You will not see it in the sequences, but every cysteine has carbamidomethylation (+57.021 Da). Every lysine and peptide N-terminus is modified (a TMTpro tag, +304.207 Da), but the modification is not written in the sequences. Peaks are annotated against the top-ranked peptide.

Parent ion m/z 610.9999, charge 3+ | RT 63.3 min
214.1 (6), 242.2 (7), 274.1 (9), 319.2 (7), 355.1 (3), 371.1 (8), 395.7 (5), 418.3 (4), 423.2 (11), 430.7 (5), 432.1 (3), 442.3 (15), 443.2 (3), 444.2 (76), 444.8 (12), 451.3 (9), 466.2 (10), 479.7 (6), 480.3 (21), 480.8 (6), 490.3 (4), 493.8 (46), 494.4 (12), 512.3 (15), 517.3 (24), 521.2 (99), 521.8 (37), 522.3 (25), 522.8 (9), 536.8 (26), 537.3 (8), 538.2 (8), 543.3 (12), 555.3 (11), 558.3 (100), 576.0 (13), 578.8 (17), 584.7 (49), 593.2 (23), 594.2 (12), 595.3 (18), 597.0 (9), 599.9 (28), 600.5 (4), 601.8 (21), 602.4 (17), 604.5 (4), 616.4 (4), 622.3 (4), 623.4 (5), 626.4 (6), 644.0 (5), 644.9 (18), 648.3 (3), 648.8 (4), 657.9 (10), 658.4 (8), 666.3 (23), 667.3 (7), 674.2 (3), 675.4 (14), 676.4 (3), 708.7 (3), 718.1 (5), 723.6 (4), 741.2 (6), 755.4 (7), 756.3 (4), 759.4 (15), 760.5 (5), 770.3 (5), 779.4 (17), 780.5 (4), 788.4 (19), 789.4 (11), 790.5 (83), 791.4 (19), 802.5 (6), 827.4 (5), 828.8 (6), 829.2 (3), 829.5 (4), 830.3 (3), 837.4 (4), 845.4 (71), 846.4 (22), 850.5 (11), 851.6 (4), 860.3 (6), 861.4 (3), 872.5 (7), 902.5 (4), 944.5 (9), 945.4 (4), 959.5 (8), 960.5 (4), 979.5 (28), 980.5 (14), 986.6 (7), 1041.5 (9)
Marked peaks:
y2: 274.1
b1: 418.3
y8^2: 423.2
b6^2: 444.2
b7^2: 493.8
y4 or b2: 517.3
y10^2: 521.2
y11^2: 578.8
b3: 604.5
y5: 616.4
y13^2 or b11^2: 657.9
b4: 675.4
b4 isotope: 676.4
b13^2: 779.4
y7: 788.4
y7 isotope: 789.4
b5: 790.5
b5 isotope: 791.4
y8-18: 827.4
y8: 845.4
y8 isotope: 846.4
y9: 944.5
y9 isotope: 945.4
b7: 986.6
y10: 1041.5
Suggested sequence: IVSADPVGDGVNEVR (confidence 99%)
Formula: C72[13C]7H132N20[15N]2O27
Error: -1.6 ppm
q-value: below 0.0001
Protein match: Methyltransferase domain-containing protein (KY5_1944c, A0A291Q5S7)
Location: 168-182
Measured neutral mass: 1829.978 Da

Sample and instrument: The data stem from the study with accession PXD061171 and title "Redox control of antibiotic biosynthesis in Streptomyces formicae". In terms of species, the sample is from Streptomyces formicae. Sample conditions: material: whole-cell biomass; medium: SFM agar; time: 5 days growth. Proteins were cut into peptides with trypsin. Peptides were fragmented with CID and the spectra were recorded on Orbitrap Eclipse. MS2 resolution: low (0.5 m/z tolerance).